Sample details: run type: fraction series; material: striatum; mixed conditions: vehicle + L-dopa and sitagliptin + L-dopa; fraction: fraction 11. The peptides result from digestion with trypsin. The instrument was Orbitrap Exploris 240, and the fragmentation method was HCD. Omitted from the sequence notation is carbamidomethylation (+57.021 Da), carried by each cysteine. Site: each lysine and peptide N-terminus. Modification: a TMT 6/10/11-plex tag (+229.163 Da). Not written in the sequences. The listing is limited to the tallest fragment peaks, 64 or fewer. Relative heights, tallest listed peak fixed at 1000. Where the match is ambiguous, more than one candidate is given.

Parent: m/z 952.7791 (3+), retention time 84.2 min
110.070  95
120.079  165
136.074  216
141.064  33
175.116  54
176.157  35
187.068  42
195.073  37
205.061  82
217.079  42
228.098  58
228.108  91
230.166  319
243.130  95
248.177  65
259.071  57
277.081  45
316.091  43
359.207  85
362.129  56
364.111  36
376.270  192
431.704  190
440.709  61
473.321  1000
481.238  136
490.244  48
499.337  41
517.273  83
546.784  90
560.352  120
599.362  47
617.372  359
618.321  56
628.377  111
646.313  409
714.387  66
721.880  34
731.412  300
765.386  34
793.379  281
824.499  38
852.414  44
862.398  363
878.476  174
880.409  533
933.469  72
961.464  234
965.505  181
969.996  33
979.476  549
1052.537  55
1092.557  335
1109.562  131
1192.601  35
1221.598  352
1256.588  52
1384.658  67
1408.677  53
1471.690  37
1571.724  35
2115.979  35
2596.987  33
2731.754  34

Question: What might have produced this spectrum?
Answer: ESAEFSVLEYSEM[Oxidation]GSSFNGSPK (confident, 99%)

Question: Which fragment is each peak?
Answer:
| m/z | ion |
|---|---|
| 376.270 | y1 |
| 473.321 | y2 |
| 560.352 | y3 |
| 617.372 | y4 |
| 731.412 | y5 |
| 878.476 | y6 |
| 965.505 | y7 |
| 1052.537 | y8 |
| 1109.562 | y9 |
| 1256.588 | y10 |
| 359.207 | b1 |
| 517.273 | b3 |
| 646.313 | b4 |
| 793.379 | b5 |
| 880.409 | b6 |
| 979.476 | b7 |
| 1092.557 | b8 |
| 1221.598 | b9 |
| 1384.658 | b10 |
| 1471.690 | b11 |
| 599.362 | y4-18 |
| 714.387 | y5-17 |
| 1192.601 | y10-64 |
| 1571.724 | y13-64 |
| 862.398 | b6-18 |
| 961.464 | b7-18 |
| 618.321 | a4 |
| 765.386 | a5 |
| 852.414 | a6 |
| 205.061 | int. M[Oxidation]G |
| 217.079 | int. SE |
| 243.130 | int. LE |
| 259.071 | int. EM[Oxidation]-18 |
| 277.081 | int. EM[Oxidation] |
| 364.111 | int. SEM[Oxidation] |
| 120.079 | Imm-F |
| 136.074 | Imm-Y |
| 230.166 | tag ion |

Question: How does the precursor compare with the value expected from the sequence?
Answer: theoretical_mz=952.7932; error=-14.8 ppm.